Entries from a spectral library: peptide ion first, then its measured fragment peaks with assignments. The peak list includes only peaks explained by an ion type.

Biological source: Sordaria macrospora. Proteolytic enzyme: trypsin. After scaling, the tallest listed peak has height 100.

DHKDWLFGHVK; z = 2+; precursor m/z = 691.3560
110.072 26 immonium H
120.081 4 immonium F
129.102 24 y1-H2O
130.086 7 y1-NH3
147.113 13 y1
225.098 17 a2
235.083 10 b2-H2O
237.135 5 internal HV
246.181 13 y2
253.093 100 b2
266.162 9 internal HK
294.156 5 internal GHV
342.154 5 internal FGH
363.176 9 b3-H2O
381.188 13 b3
383.241 8 y3
440.261 17 y4
441.225 3 internal FGHV
478.206 7 b4-H2O
496.217 9 b4
565.308 2 y9(2+)
568.767 9 b9(2+)
587.331 24 y5
618.299 6 b10(2+)
633.840 27 y10(2+)
682.350 10 parent-H2O(2+)
700.414 14 y6
795.374 4 b6
886.492 33 y7
942.448 4 b7
983.507 15 y8-H2O
999.463 7 b8
1001.518 65 y8
1129.616 49 y9
1136.527 5 b9
Chance of being right: 99%

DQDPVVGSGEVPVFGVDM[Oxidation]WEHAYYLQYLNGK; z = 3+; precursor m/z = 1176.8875
244.092 24 b2
296.197 26 internal PVV
312.155 36 internal DPV
318.177 22 y3
331.124 7 a3
342.092 14 b3-NH3
353.217 8 internal PVVG
359.120 51 b3
411.223 15 internal DPVV
431.260 18 y4
439.145 20 b4-NH3
456.172 20 b4
527.246 15 a5
538.217 6 b5-NH3
555.239 43 b5
594.325 24 y5
615.310 9 internal PVFGVD
626.315 23 a6
654.308 58 b6
705.358 4 y6-NH3
711.324 12 b7
722.387 15 y6
798.359 6 b8
835.472 16 y7
998.534 20 y8
1083.484 10 b11
1161.583 26 y9
1232.631 15 y10
1369.688 16 y11
1438.154 9 y25(2+)
1498.717 7 y12
1831.833 9 y14
2446.146 100 y20
Chance of being right: 99%

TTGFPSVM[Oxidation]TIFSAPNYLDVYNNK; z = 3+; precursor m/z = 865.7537
184.108 3 internal PN-CO
185.092 4 b2-H2O
203.103 13 b2
212.103 19 internal PN
242.113 10 b3-H2O
244.129 2 y2-NH3
260.123 5 b3
261.156 6 y2
278.113 3 internal NY
358.172 3 y3-NH3
375.202 5 y3
379.197 14 a4
407.193 11 b4
431.195 9 internal PSVM[Oxidation]
488.251 3 internal PNYL
532.243 4 internal PSVM[Oxidation]T
538.262 22 y4
603.279 14 internal PNYLD
637.331 17 y5
645.330 6 internal PSVM[Oxidation]TI
672.327 3 b7-H2O
690.338 3 b7
702.345 3 internal PNYLDV
752.357 30 y6
837.385 4 b8
920.415 11 b9-H2O
938.432 10 b9
1028.512 13 y8
1033.493 4 b10-H2O
1051.508 5 b10
1142.553 9 y9
1222.597 8 y10-NH3
1239.597 100 y10
1310.624 6 y11
1397.659 9 y12
1544.723 6 y13
Chance of being right: 99%

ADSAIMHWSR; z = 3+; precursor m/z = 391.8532
88.040 4 immonium D
104.053 5 immonium M
110.071 17 immonium H
157.133 8 internal AI-CO
159.076 42 a2
169.061 1 b2-H2O
175.071 5 internal DS-CO
175.118 10 y1
185.055 10 internal DS-H2O
185.128 4 internal AI
187.071 26 b2
203.066 5 internal DS
241.111 1 internal MH-CO
256.093 32 b3-H2O
262.150 14 y2
269.106 10 internal MH
272.160 15 internal SAI
274.102 15 b3
293.147 24 y4(2+)
296.150 1 internal HW-CO
324.145 6 internal HW
327.130 1 b4-H2O
358.668 17 y5(2+)
382.191 4 internal IMH
387.185 2 internal DSAI
430.219 1 y3-H2O
431.202 4 y3-NH3
448.229 51 y3
450.726 8 y7(2+)
455.186 4 internal MHW
542.751 5 y9-H2O(2+)
551.757 3 y9(2+)
567.278 2 y4-H2O
568.264 4 y4-NH3
585.288 81 y4
698.314 3 y5-H2O
699.300 4 y5-NH3
716.328 100 y5
829.411 48 y6
900.443 6 y7
987.478 15 y8
Chance of being right: 99%

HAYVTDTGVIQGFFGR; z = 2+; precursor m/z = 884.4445
158.092 1 y1-NH3
175.119 2 y1
181.108 30 a2
207.114 1 internal AY-CO
209.103 100 b2
232.140 1 y2
235.107 4 internal AY
354.155 42 b3-H2O
372.166 37 b3
379.209 5 y3
443.239 9 a4
453.226 1 b4-H2O
471.234 20 b4
526.272 2 y4
554.274 4 b5-H2O
572.283 4 b5
583.296 12 y5
669.303 2 b6-H2O
687.304 8 b6
694.326 2 y6-NH3
711.355 10 y6
770.338 1 b7-H2O
788.357 2 b7
807.405 2 y7-NH3
824.441 14 y7
845.370 1 b8
875.440 27 parent-H2O(2+)
923.510 5 y8
944.438 8 b9
980.530 24 y9
1057.525 3 b10
1081.579 49 y10
1196.599 30 y11
1279.633 2 y12-H2O
1297.654 82 y12
1378.707 2 y13-H2O
1396.718 58 y13
1541.767 4 y14-H2O
1542.743 2 y14-NH3
1559.783 85 y14
1630.819 36 y15
Chance of being right: 99%